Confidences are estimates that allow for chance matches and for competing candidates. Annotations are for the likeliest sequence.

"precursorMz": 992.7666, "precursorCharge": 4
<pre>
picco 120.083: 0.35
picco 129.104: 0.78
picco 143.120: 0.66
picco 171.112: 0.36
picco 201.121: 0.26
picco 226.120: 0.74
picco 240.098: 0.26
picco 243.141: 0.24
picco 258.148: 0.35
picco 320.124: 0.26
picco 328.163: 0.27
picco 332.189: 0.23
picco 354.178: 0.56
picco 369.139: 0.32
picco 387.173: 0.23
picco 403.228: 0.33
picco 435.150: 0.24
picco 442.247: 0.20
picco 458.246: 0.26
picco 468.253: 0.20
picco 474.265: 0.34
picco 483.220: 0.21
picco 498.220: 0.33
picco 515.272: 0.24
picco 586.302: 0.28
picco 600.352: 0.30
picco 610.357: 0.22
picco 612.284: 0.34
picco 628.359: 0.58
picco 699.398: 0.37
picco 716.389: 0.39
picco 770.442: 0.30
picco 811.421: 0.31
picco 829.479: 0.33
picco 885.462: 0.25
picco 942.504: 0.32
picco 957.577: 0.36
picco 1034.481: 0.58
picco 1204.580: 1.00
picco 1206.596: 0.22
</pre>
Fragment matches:
Imm-F	120.083
a2	143.120
b2	171.112
IS internal	201.121
PQ internal	226.120
b3	258.148
DGF internal	320.124
AAGQ internal	328.163
y3	332.189
PQQ internal	354.178
y4	403.228
DGFD internal	435.150
y5	474.265
PQQE internal	483.220
b5	515.272
b6-H2O	610.357
b6	628.359
b7	699.398
y7	716.389
b8	770.442
y8	829.479
b9	885.462
b10	942.504
y9	957.577
b12	1204.580
What it could be:
  GISEKLAADGFDIAVADLPQQEEQAAETIKLIEAAGQK	90%
Modified residues: none; Elemental formula: C173H283N45O61; Monoisotopic mass: 3967.0426 Da; Bond coverage: 15 of 37

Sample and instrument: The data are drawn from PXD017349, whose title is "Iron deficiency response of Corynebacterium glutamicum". Sample origin: Corynebacterium glutamicum ATCC 13032. Experimental condition: strain: ATCC 13032; genotype: wild type; material: cells; medium: glucose minimal medium; time: late exponential phase; treatment: regular iron; dose: 36 µM iron. The enzyme used for digestion was trypsin. Source instrument: TripleTOF 6600.